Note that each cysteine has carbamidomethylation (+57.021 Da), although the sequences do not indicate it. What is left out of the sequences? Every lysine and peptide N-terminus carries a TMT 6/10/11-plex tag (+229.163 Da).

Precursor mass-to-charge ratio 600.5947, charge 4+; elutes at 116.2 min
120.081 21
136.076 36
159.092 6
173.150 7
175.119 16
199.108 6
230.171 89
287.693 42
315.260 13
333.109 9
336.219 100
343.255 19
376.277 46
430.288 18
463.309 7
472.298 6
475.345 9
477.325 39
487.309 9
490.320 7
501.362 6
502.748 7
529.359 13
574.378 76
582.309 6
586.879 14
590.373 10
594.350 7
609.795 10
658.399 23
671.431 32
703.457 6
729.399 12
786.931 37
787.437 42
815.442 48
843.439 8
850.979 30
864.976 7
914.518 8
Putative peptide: ISVEEPSKEDGVPPTK
Posterior probability: 99%
Alternative assignments: none
Modified residues: only the fixed ones; Elemental formula: C98[13C]12H182N21[15N]3O34; Calculated monoisotopic mass: 2398.3564 Da; Mass error: -2.8 ppm; Cleavages seen: 11 of 15; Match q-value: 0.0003; From protein: rRNA 2'-O-methyltransferase fibrillarin (NOP1, P15646); Position in protein: 123-138; Organism: Saccharomyces cerevisiae; Residues whose order the peaks leave open: P6-D10
Fragment matches: 336.219 (y4++) | 230.171 (whole tag) | 574.378 (y3) | 815.442 (b11++) | 376.277 (y1) | 787.437 (b5) | 287.693 (y3++) | 477.325 (y2) | 786.931 (b10++) | 671.431 (y4) | 658.399 (b4) | 343.255 (b1) | 430.288 (b2) | 529.359 (b3) | 315.260 (a1) | 487.309 (int. KE) | 843.439 (int. PSKEDG) | 864.976 (b12++) | 199.108 (int. PT) | 501.362 (a3)

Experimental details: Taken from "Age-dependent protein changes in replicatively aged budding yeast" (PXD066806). The sample analysed here came from Saccharomyces cerevisiae. Sample conditions: strain: BY4743 (diploid); material: isolated nuclei. Digestion: trypsin. Run on Q Exactive.